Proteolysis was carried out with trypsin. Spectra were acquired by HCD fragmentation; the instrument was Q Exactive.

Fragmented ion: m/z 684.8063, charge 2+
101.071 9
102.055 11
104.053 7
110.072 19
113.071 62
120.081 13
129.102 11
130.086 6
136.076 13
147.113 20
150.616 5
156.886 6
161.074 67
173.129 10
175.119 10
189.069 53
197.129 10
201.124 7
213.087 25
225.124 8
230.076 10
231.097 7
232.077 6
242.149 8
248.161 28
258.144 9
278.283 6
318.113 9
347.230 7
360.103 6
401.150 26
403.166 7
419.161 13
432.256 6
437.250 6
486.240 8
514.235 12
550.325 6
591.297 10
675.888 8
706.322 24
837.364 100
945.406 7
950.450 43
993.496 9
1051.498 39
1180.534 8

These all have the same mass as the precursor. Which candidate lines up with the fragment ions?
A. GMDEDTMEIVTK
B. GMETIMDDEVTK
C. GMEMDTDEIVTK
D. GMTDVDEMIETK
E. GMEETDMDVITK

Candidate B: GMETIMDDEVTK.

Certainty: 99%
Ions assigned:
mz,ion
102.055,imm. E
104.053,imm. M
129.102,y1-H2O
130.086,y1-NH3
147.113,y1
161.074,a2
173.129,int(VT-CO)
189.069,b2
201.124,int(VT)
213.087,int(ET-H2O)
231.097,int(ET)
248.161,y2
318.113,b3
347.230,y3
360.103,int(DDE)
401.150,b4-H2O
419.161,b4
514.235,b5-H2O
591.297,y5
706.322,y6
837.364,y7
950.450,y8
1051.498,y9
1180.534,y10